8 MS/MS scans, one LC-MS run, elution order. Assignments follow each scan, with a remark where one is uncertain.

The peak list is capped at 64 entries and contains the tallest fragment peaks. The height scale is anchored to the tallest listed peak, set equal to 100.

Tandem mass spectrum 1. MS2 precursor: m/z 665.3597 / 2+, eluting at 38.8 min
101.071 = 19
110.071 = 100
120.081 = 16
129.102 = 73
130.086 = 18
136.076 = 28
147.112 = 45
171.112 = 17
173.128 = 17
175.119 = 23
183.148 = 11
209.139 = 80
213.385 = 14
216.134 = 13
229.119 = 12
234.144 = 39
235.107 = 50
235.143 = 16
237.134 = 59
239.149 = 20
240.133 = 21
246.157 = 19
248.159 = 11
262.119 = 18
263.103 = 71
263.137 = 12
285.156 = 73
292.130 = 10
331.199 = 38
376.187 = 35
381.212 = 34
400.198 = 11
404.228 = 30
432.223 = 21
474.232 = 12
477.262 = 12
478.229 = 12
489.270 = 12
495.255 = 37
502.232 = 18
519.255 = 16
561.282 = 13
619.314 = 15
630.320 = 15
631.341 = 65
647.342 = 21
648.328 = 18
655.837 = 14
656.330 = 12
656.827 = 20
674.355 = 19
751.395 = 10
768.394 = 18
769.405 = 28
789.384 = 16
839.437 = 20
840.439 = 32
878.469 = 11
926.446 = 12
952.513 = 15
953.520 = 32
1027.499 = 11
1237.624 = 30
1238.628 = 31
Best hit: DFILAHPTANTK as its M+2 isotope
ID confidence: very high, 99%
Molecular formula: C60H94N16O18 | Calculated monoisotopic mass: 1326.6932 Da | Bonds covered: 7 of 11 | Precursor neutral mass: 1328.705 Da (M+2 peak)
What each peak is:
101.071 = 19 <unknown>
110.071 = 100 <H immonium>
120.081 = 16 <F immonium>
129.102 = 73 <y1-H2O+>
130.086 = 18 <y1-NH3+>
136.076 = 28 <unknown>
147.112 = 45 <y1+>
171.112 = 17 <unknown>
173.128 = 17 <unknown>
175.119 = 23 <unknown>
183.148 = 11 <unknown>
209.139 = 80 <unknown>
213.385 = 14 <unknown>
216.134 = 13 <unknown>
229.119 = 12 <unknown>
234.144 = 39 <unknown>
235.107 = 50 <a2+>
235.143 = 16 <unknown>
237.134 = 59 <unknown>
239.149 = 20 <unknown>
240.133 = 21 <unknown>
246.157 = 19 <unknown>
248.159 = 11 <y2+>
262.119 = 18 <unknown>
263.103 = 71 <b2+>
263.137 = 12 <unknown>
285.156 = 73 <unknown>
292.130 = 10 <unknown>
331.199 = 38 <unknown>
376.187 = 35 <b3+>
381.212 = 34 <unknown>
400.198 = 11 <unknown>
404.228 = 30 <unknown>
432.223 = 21 <unknown>
474.232 = 12 <unknown>
477.262 = 12 <unknown>
478.229 = 12 <unknown>
489.270 = 12 <b4+>
495.255 = 37 <unknown>
502.232 = 18 <unknown>
519.255 = 16 <unknown>
561.282 = 13 <unknown>
619.314 = 15 <unknown>
630.320 = 15 <unknown>
631.341 = 65 <y6+>
647.342 = 21 <unknown>
648.328 = 18 <unknown>
655.837 = 14 <precursor-NH3++>
656.330 = 12 <unknown>
656.827 = 20 <unknown>
674.355 = 19 <unknown>
751.395 = 10 <unknown>
768.394 = 18 <y7+>
769.405 = 28 <unknown>
789.384 = 16 <unknown>
839.437 = 20 <y8+>
840.439 = 32 <y8+ isotope>
878.469 = 11 <unknown>
926.446 = 12 <unknown>
952.513 = 15 <y9+>
953.520 = 32 <y9+ isotope>
1027.499 = 11 <unknown>
1237.624 = 30 <unknown>
1238.628 = 31 <unknown>

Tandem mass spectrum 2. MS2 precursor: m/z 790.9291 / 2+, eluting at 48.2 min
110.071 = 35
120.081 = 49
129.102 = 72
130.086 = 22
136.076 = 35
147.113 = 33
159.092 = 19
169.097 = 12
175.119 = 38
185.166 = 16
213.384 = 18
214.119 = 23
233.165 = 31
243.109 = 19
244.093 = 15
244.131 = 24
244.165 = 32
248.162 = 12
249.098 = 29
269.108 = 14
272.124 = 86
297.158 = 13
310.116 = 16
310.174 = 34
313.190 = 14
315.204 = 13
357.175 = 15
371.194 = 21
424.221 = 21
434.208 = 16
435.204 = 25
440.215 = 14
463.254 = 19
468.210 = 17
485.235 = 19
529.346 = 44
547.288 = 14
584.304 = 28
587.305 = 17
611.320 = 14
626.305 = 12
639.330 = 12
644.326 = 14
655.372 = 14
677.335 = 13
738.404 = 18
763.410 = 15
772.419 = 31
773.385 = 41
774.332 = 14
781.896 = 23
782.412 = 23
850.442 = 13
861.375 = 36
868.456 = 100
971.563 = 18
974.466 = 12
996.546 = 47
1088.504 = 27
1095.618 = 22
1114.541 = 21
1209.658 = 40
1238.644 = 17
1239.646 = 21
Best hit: DGVVNVKPFTVNYK as its M+1 isotope
ID confidence: very high, 99%
Molecular formula: C73H114N18O21 | Calculated monoisotopic mass: 1578.8406 Da | Bonds covered: 8 of 13 | Precursor neutral mass: 1579.844 Da (M+1 peak)
What each peak is:
110.071 = 35 <unknown>
120.081 = 49 <F immonium>
129.102 = 72 <y1-H2O+>
130.086 = 22 <y1-NH3+>
136.076 = 35 <Y immonium>
147.113 = 33 <y1+>
159.092 = 19 <unknown>
169.097 = 12 <unknown>
175.119 = 38 <unknown>
185.166 = 16 <unknown>
213.384 = 18 <unknown>
214.119 = 23 <unknown>
233.165 = 31 <unknown>
243.109 = 19 <unknown>
244.093 = 15 <unknown>
244.131 = 24 <a3+>
244.165 = 32 <unknown>
248.162 = 12 <unknown>
249.098 = 29 <unknown>
269.108 = 14 <unknown>
272.124 = 86 <b3+>
297.158 = 13 <unknown>
310.116 = 16 <unknown>
310.174 = 34 <y2+>
313.190 = 14 <int. VVN>
315.204 = 13 <unknown>
357.175 = 15 <unknown>
371.194 = 21 <b4+>
424.221 = 21 <y3+>
434.208 = 16 <unknown>
435.204 = 25 <unknown>
440.215 = 14 <unknown>
463.254 = 19 <unknown>
468.210 = 17 <b5-NH3+>
485.235 = 19 <b5+>
529.346 = 44 <unknown>
547.288 = 14 <unknown>
584.304 = 28 <b6+>
587.305 = 17 <unknown>
611.320 = 14 <unknown>
626.305 = 12 <unknown>
639.330 = 12 <unknown>
644.326 = 14 <unknown>
655.372 = 14 <unknown>
677.335 = 13 <unknown>
738.404 = 18 <unknown>
763.410 = 15 <unknown>
772.419 = 31 <unknown>
773.385 = 41 <unknown>
774.332 = 14 <unknown>
781.896 = 23 <unknown>
782.412 = 23 <unknown>
850.442 = 13 <y7-H2O+>
861.375 = 36 <unknown>
868.456 = 100 <y7+>
971.563 = 18 <unknown>
974.466 = 12 <unknown>
996.546 = 47 <y8+>
1088.504 = 27 <unknown>
1095.618 = 22 <y9+>
1114.541 = 21 <unknown>
1209.658 = 40 <y10+>
1238.644 = 17 <unknown>
1239.646 = 21 <unknown>

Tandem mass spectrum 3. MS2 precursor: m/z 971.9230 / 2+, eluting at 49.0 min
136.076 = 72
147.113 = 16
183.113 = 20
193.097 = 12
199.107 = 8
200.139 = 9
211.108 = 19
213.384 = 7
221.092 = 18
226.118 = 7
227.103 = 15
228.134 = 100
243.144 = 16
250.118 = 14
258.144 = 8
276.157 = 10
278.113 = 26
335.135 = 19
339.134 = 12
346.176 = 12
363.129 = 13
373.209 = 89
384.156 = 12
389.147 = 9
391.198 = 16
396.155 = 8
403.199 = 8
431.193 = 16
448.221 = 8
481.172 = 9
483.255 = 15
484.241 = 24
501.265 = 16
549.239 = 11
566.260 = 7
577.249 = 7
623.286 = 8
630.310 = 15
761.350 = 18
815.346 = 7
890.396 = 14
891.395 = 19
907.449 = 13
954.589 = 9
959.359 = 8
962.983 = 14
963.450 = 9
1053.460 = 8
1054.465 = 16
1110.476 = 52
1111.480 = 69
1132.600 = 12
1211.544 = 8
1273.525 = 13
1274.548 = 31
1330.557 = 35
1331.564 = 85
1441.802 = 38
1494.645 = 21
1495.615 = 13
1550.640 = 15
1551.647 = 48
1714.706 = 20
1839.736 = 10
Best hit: LNYGYGYGYEMEQPEK as its M+2 isotope
ID confidence: very high, 99%
Molecular formula: C88H121N19O29S | Calculated monoisotopic mass: 1939.8298 Da | Bonds covered: 14 of 15 | Precursor neutral mass: 1941.831 Da (M+2 peak)
What each peak is:
136.076 = 72 <Y immonium>
147.113 = 16 <y1+>
183.113 = 20 <unknown>
193.097 = 12 <int. YG-CO>
199.107 = 8 <int. PE-CO>
200.139 = 9 <a2+>
211.108 = 19 <b2-NH3+>
213.384 = 7 <unknown>
221.092 = 18 <int. YG>
226.118 = 7 <int. QP>
227.103 = 15 <int. PE>
228.134 = 100 <b2+>
243.144 = 16 <unknown>
250.118 = 14 <int. NY-CO>
258.144 = 8 <y2-H2O+>
276.157 = 10 <y2+>
278.113 = 26 <int. NY>
335.135 = 19 <int. NYG>
339.134 = 12 <unknown>
346.176 = 12 <unknown>
363.129 = 13 <unknown>
373.209 = 89 <y3+>
384.156 = 12 <int. YGY>
389.147 = 9 <int. MEQ>
391.198 = 16 <b3+>
396.155 = 8 <unknown>
403.199 = 8 <unknown>
431.193 = 16 <b4-NH3+>
448.221 = 8 <b4+>
481.172 = 9 <int. GYEM>
483.255 = 15 <y4-H2O+>
484.241 = 24 <y4-NH3+>
501.265 = 16 <y4+>
549.239 = 11 <unknown>
566.260 = 7 <unknown>
577.249 = 7 <unknown>
623.286 = 8 <unknown>
630.310 = 15 <y5+>
761.350 = 18 <y6+>
815.346 = 7 <unknown>
890.396 = 14 <y7+>
891.395 = 19 <y7+ isotope>
907.449 = 13 <unknown>
954.589 = 9 <unknown>
959.359 = 8 <unknown>
962.983 = 14 <unknown>
963.450 = 9 <unknown>
1053.460 = 8 <y8+>
1054.465 = 16 <y8+ isotope>
1110.476 = 52 <y9+>
1111.480 = 69 <y9+ isotope>
1132.600 = 12 <unknown>
1211.544 = 8 <unknown>
1273.525 = 13 <y10+>
1274.548 = 31 <unknown>
1330.557 = 35 <y11+>
1331.564 = 85 <y11+ isotope>
1441.802 = 38 <unknown>
1494.645 = 21 <unknown>
1495.615 = 13 <unknown>
1550.640 = 15 <y13+>
1551.647 = 48 <y13+ isotope>
1714.706 = 20 <unknown>
1839.736 = 10 <unknown>

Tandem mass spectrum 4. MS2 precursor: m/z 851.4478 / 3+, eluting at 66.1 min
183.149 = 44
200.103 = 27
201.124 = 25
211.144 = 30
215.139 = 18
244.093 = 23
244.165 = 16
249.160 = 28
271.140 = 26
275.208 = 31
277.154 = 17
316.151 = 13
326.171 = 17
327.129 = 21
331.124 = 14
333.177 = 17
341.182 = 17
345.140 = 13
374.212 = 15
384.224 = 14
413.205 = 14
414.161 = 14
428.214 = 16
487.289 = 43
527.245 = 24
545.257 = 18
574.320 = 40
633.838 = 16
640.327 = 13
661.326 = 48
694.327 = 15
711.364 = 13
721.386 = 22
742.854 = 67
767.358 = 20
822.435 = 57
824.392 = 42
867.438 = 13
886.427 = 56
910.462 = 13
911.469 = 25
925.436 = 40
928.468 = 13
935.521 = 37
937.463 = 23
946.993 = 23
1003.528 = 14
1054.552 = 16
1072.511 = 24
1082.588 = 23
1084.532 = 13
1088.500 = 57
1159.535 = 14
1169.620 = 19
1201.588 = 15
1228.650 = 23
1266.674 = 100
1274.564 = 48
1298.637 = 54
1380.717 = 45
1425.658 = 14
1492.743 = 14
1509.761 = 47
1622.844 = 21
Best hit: LSDQTLAAQIENPSFITFSPDKK as its M+2 isotope
ID confidence: very high, 99%
Molecular formula: C114H180N28O38 | Calculated monoisotopic mass: 2549.3013 Da | Bonds covered: 17 of 22 | Precursor neutral mass: 2551.322 Da (M+2 peak)
What each peak is:
183.149 = 44 <unknown>
200.103 = 27 <int. AQ>
201.124 = 25 <b2+>
211.144 = 30 <unknown>
215.139 = 18 <int. TL>
244.093 = 23 <int. DQ>
244.165 = 16 <unknown>
249.160 = 28 <unknown>
271.140 = 26 <int. AAQ>
275.208 = 31 <y2+>
277.154 = 17 <unknown>
316.151 = 13 <b3+>
326.171 = 17 <unknown>
327.129 = 21 <int. DQT-H2O>
331.124 = 14 <int. SDQ>
333.177 = 17 <unknown>
341.182 = 17 <int. PDK>
345.140 = 13 <int. DQT>
374.212 = 15 <unknown>
384.224 = 14 <int. LAAQ>
413.205 = 14 <unknown>
414.161 = 14 <unknown>
428.214 = 16 <int. SPDK>
487.289 = 43 <y4+>
527.245 = 24 <b5-H2O+>
545.257 = 18 <b5+>
574.320 = 40 <y5+>
633.838 = 16 <y11++>
640.327 = 13 <b6-H2O+>
661.326 = 48 <unknown>
694.327 = 15 <unknown>
711.364 = 13 <b7-H2O+>
721.386 = 22 <y6+>
742.854 = 67 <unknown>
767.358 = 20 <unknown>
822.435 = 57 <y7+>
824.392 = 42 <unknown>
867.438 = 13 <y15-NH3++>
886.427 = 56 <unknown>
910.462 = 13 <b9-H2O+>
911.469 = 25 <y16++>
925.436 = 40 <unknown>
928.468 = 13 <b9+>
935.521 = 37 <y8+>
937.463 = 23 <unknown>
946.993 = 23 <y17++>
1003.528 = 14 <y18++>
1054.552 = 16 <unknown>
1072.511 = 24 <unknown>
1082.588 = 23 <y9+>
1084.532 = 13 <unknown>
1088.500 = 57 <unknown>
1159.535 = 14 <unknown>
1169.620 = 19 <y10+>
1201.588 = 15 <unknown>
1228.650 = 23 <unknown>
1266.674 = 100 <y11+>
1274.564 = 48 <unknown>
1298.637 = 54 <unknown>
1380.717 = 45 <y12+>
1425.658 = 14 <unknown>
1492.743 = 14 <y13-NH3+>
1509.761 = 47 <y13+>
1622.844 = 21 <y14+>

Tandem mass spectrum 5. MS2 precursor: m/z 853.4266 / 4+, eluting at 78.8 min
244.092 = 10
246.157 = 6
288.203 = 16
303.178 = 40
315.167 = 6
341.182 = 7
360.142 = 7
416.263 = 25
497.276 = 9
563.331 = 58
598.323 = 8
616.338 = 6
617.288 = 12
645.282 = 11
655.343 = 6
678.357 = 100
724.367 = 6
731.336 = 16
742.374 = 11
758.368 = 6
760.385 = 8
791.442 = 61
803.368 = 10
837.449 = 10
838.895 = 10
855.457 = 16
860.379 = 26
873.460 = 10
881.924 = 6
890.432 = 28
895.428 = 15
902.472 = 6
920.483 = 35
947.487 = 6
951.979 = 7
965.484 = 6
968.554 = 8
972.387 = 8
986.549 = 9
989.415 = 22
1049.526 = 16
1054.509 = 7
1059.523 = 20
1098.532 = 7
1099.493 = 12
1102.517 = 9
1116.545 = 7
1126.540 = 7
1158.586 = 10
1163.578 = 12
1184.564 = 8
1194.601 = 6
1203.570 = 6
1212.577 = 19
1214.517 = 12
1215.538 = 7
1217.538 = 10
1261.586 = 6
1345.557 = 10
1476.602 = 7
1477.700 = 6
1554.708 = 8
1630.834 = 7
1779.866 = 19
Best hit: AGVSSLTGSLLGN(+0.98)GSTNIPKDEFNEEIDFLGAR as its M+1 isotope
ID confidence: high, 85%
Molecular formula: C147H233N39O54 | Calculated monoisotopic mass: 3408.6685 Da | Bonds covered: 18 of 32 | Precursor neutral mass: 3409.677 Da (M+1 peak)
What each peak is:
244.092 = 10 <int. NE>
246.157 = 6 <y2+>
288.203 = 16 <unknown>
303.178 = 40 <y3+>
315.167 = 6 <b4+>
341.182 = 7 <int. PKD>
360.142 = 7 <unknown>
416.263 = 25 <y4+>
497.276 = 9 <b6-H2O+>
563.331 = 58 <y5+>
598.323 = 8 <b7-H2O+>
616.338 = 6 <b7+>
617.288 = 12 <unknown>
645.282 = 11 <unknown>
655.343 = 6 <b8-H2O+>
678.357 = 100 <y6+>
724.367 = 6 <unknown>
731.336 = 16 <int. PKDEFN>
742.374 = 11 <b9-H2O+>
758.368 = 6 <unknown>
760.385 = 8 <b9+>
791.442 = 61 <y7+>
803.368 = 10 <unknown>
837.449 = 10 <unknown>
838.895 = 10 <unknown>
855.457 = 16 <b10-H2O+>
860.379 = 26 <unknown>
873.460 = 10 <b10+>
881.924 = 6 <y15-NH3++>
890.432 = 28 <y15++>
895.428 = 15 <unknown>
902.472 = 6 <y8-H2O+>
920.483 = 35 <y8+>
947.487 = 6 <unknown>
951.979 = 7 <unknown>
965.484 = 6 <unknown>
968.554 = 8 <b11-H2O+>
972.387 = 8 <unknown>
986.549 = 9 <b11+>
989.415 = 22 <unknown>
1049.526 = 16 <y9+>
1054.509 = 7 <y18++>
1059.523 = 20 <unknown>
1098.532 = 7 <unknown>
1099.493 = 12 <unknown>
1102.517 = 9 <unknown>
1116.545 = 7 <unknown>
1126.540 = 7 <y20++>
1158.586 = 10 <b13+>
1163.578 = 12 <y10+>
1184.564 = 8 <unknown>
1194.601 = 6 <unknown>
1203.570 = 6 <y22-H2O++>
1212.577 = 19 <y22++>
1214.517 = 12 <unknown>
1215.538 = 7 <unknown>
1217.538 = 10 <unknown>
1261.586 = 6 <unknown>
1345.557 = 10 <unknown>
1476.602 = 7 <unknown>
1477.700 = 6 <unknown>
1554.708 = 8 <y13+>
1630.834 = 7 <b18+>
1779.866 = 19 <y15+>

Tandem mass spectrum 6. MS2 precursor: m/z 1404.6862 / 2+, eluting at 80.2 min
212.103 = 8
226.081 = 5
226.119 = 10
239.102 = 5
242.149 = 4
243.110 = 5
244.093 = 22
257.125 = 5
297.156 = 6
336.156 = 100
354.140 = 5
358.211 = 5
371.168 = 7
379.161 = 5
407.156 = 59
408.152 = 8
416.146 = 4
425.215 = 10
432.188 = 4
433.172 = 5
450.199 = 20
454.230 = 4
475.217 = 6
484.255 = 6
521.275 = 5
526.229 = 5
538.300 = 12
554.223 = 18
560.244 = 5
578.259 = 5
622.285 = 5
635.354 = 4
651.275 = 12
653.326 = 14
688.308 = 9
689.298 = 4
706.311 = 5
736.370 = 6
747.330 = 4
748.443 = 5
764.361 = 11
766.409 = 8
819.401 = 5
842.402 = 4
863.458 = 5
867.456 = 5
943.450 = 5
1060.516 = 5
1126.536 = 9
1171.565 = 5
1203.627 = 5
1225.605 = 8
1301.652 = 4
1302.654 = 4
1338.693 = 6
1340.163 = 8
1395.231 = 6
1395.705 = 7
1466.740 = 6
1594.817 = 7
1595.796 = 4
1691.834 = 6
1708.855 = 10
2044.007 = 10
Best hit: NEYFPIPQAQIDITGSDVLQQNPGY as its M+1 isotope
ID confidence: very high, 99%
Molecular formula: C126H187N31O42 | Calculated monoisotopic mass: 2806.3450 Da | Bonds covered: 13 of 24 | Precursor neutral mass: 2807.358 Da (M+1 peak)
What each peak is:
212.103 = 8 <int. NP>
226.081 = 5 <b2-H2O+>
226.119 = 10 <int. PQ>
239.102 = 5 <y2+>
242.149 = 4 <int. QI>
243.110 = 5 <int. QN>
244.093 = 22 <b2+>
257.125 = 5 <int. QQ>
297.156 = 6 <int. PQA>
336.156 = 100 <y3+>
354.140 = 5 <unknown>
358.211 = 5 <int. FPI>
371.168 = 7 <int. QQN>
379.161 = 5 <a3+>
407.156 = 59 <b3+>
408.152 = 8 <unknown>
416.146 = 4 <unknown>
425.215 = 10 <int. PQAQ>
432.188 = 4 <y4-H2O+>
433.172 = 5 <y4-NH3+>
450.199 = 20 <y4+>
454.230 = 4 <unknown>
475.217 = 6 <unknown>
484.255 = 6 <unknown>
521.275 = 5 <int. YFPI>
526.229 = 5 <a4+>
538.300 = 12 <int. PQAQI>
554.223 = 18 <b4+>
560.244 = 5 <unknown>
578.259 = 5 <y5+>
622.285 = 5 <unknown>
635.354 = 4 <int. PIPQAQ>
651.275 = 12 <b5+>
653.326 = 14 <int. PQAQID>
688.308 = 9 <unknown>
689.298 = 4 <y6-NH3+>
706.311 = 5 <y6+>
736.370 = 6 <a6+>
747.330 = 4 <b6-NH3+>
748.443 = 5 <unknown>
764.361 = 11 <b6+>
766.409 = 8 <unknown>
819.401 = 5 <y7+>
842.402 = 4 <unknown>
863.458 = 5 <unknown>
867.456 = 5 <unknown>
943.450 = 5 <unknown>
1060.516 = 5 <b9+>
1126.536 = 9 <unknown>
1171.565 = 5 <unknown>
1203.627 = 5 <unknown>
1225.605 = 8 <unknown>
1301.652 = 4 <b11+>
1302.654 = 4 <b11+ isotope>
1338.693 = 6 <unknown>
1340.163 = 8 <unknown>
1395.231 = 6 <unknown>
1395.705 = 7 <unknown>
1466.740 = 6 <unknown>
1594.817 = 7 <unknown>
1595.796 = 4 <unknown>
1691.834 = 6 <unknown>
1708.855 = 10 <unknown>
2044.007 = 10 <y19+>

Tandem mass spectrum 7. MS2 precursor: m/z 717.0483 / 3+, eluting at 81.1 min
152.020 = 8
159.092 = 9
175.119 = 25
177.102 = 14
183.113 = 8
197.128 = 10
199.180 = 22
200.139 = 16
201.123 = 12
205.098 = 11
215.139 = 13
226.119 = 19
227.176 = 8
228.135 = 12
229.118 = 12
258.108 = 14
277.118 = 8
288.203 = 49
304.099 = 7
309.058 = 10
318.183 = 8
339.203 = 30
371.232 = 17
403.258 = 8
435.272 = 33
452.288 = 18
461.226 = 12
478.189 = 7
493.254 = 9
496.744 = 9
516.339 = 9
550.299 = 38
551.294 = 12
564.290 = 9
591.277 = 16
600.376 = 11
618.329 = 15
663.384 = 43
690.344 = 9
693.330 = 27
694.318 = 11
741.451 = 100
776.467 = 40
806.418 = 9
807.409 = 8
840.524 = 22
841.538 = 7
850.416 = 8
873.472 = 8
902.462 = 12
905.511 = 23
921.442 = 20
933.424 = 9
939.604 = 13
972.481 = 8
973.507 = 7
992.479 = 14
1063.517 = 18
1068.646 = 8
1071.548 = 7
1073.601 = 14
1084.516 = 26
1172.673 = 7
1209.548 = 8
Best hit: AADYGIVGDAFEVVPELIE(+14.02)K
ID confidence: low, 40%
Precursor neutral mass: 2148.123 Da
What each peak is:
152.020 = 8 <unknown>
159.092 = 9 <unknown>
175.119 = 25 <unknown>
177.102 = 14 <unknown>
183.113 = 8 <unknown>
197.128 = 10 <unknown>
199.180 = 22 <unknown>
200.139 = 16 <unknown>
201.123 = 12 <unknown>
205.098 = 11 <unknown>
215.139 = 13 <unknown>
226.119 = 19 <unknown>
227.176 = 8 <unknown>
228.135 = 12 <unknown>
229.118 = 12 <unknown>
258.108 = 14 <b3+>
277.118 = 8 <unknown>
288.203 = 49 <unknown>
304.099 = 7 <unknown>
309.058 = 10 <unknown>
318.183 = 8 <unknown>
339.203 = 30 <unknown>
371.232 = 17 <unknown>
403.258 = 8 <y3+>
435.272 = 33 <unknown>
452.288 = 18 <unknown>
461.226 = 12 <unknown>
478.189 = 7 <b5+>
493.254 = 9 <unknown>
496.744 = 9 <unknown>
516.339 = 9 <y4+>
550.299 = 38 <unknown>
551.294 = 12 <unknown>
564.290 = 9 <unknown>
591.277 = 16 <b6+>
600.376 = 11 <unknown>
618.329 = 15 <unknown>
663.384 = 43 <unknown>
690.344 = 9 <b7+>
693.330 = 27 <unknown>
694.318 = 11 <unknown>
741.451 = 100 <unknown>
776.467 = 40 <unknown>
806.418 = 9 <unknown>
807.409 = 8 <unknown>
840.524 = 22 <unknown>
841.538 = 7 <unknown>
850.416 = 8 <unknown>
873.472 = 8 <unknown>
902.462 = 12 <unknown>
905.511 = 23 <unknown>
921.442 = 20 <unknown>
933.424 = 9 <b10+>
939.604 = 13 <unknown>
972.481 = 8 <unknown>
973.507 = 7 <unknown>
992.479 = 14 <unknown>
1063.517 = 18 <unknown>
1068.646 = 8 <unknown>
1071.548 = 7 <unknown>
1073.601 = 14 <unknown>
1084.516 = 26 <unknown>
1172.673 = 7 <unknown>
1209.548 = 8 <b12+>

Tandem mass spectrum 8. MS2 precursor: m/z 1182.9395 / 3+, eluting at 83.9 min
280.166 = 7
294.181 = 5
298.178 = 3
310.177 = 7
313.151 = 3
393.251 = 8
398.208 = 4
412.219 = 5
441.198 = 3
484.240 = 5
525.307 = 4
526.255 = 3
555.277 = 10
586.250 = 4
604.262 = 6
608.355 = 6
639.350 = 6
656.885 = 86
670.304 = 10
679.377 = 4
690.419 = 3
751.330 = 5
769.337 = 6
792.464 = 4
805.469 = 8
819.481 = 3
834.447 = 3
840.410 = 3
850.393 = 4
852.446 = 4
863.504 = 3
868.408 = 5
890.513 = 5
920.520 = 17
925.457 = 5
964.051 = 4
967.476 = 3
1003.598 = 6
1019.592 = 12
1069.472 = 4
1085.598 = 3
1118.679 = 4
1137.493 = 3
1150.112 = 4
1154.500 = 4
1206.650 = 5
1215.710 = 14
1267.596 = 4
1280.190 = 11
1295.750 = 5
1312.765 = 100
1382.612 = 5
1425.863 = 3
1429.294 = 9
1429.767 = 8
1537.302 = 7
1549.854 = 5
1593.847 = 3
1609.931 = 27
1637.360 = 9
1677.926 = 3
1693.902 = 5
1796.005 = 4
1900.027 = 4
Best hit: EIESYFVDNGIDPTGLGEPSLPPVVGALANALYK as its M+1 isotope
ID confidence: high, 90%
Molecular formula: C162H249N37O52 | Calculated monoisotopic mass: 3544.7977 Da | Bonds covered: 15 of 33 | Precursor neutral mass: 3545.797 Da (M+1 peak)
What each peak is:
280.166 = 7 <int. PSL-H2O>
294.181 = 5 <int. PPV>
298.178 = 3 <int. PSL>
310.177 = 7 <y2+>
313.151 = 3 <unknown>
393.251 = 8 <int. PPVV>
398.208 = 4 <unknown>
412.219 = 5 <unknown>
441.198 = 3 <b4-H2O+>
484.240 = 5 <unknown>
525.307 = 4 <unknown>
526.255 = 3 <unknown>
555.277 = 10 <int. PTGLGE>
586.250 = 4 <unknown>
604.262 = 6 <b5-H2O+>
608.355 = 6 <y12++>
639.350 = 6 <unknown>
656.885 = 86 <y13++>
670.304 = 10 <unknown>
679.377 = 4 <y6+>
690.419 = 3 <unknown>
751.330 = 5 <b6-H2O+>
769.337 = 6 <b6+>
792.464 = 4 <y7+>
805.469 = 8 <y16++>
819.481 = 3 <unknown>
834.447 = 3 <unknown>
840.410 = 3 <a7+>
850.393 = 4 <b7-H2O+>
852.446 = 4 <unknown>
863.504 = 3 <y8+>
868.408 = 5 <b7+>
890.513 = 5 <unknown>
920.520 = 17 <y9+>
925.457 = 5 <unknown>
964.051 = 4 <unknown>
967.476 = 3 <unknown>
1003.598 = 6 <unknown>
1019.592 = 12 <y10+>
1069.472 = 4 <unknown>
1085.598 = 3 <unknown>
1118.679 = 4 <unknown>
1137.493 = 3 <unknown>
1150.112 = 4 <unknown>
1154.500 = 4 <b10+>
1206.650 = 5 <unknown>
1215.710 = 14 <y12+>
1267.596 = 4 <b11+>
1280.190 = 11 <unknown>
1295.750 = 5 <y13-NH3+>
1312.765 = 100 <y13+>
1382.612 = 5 <b12+>
1425.863 = 3 <unknown>
1429.294 = 9 <unknown>
1429.767 = 8 <unknown>
1537.302 = 7 <unknown>
1549.854 = 5 <unknown>
1593.847 = 3 <unknown>
1609.931 = 27 <y16+>
1637.360 = 9 <unknown>
1677.926 = 3 <unknown>
1693.902 = 5 <unknown>
1796.005 = 4 <y18+>
1900.027 = 4 <unknown>

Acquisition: The sample was taken from Maribacter sp. MAR_2009_72. Experimental condition: strain: MAR_2009_72 (DSM 29384); material: cells; medium: HaHa_100V with 0.3 g/L casamino acids; treatment: galactose; dose: 2 g/L; time: harvest at OD600 0.25. Digestion protease: trypsin. Peptides were fragmented with HCD and the spectra were recorded on Q Exactive HF.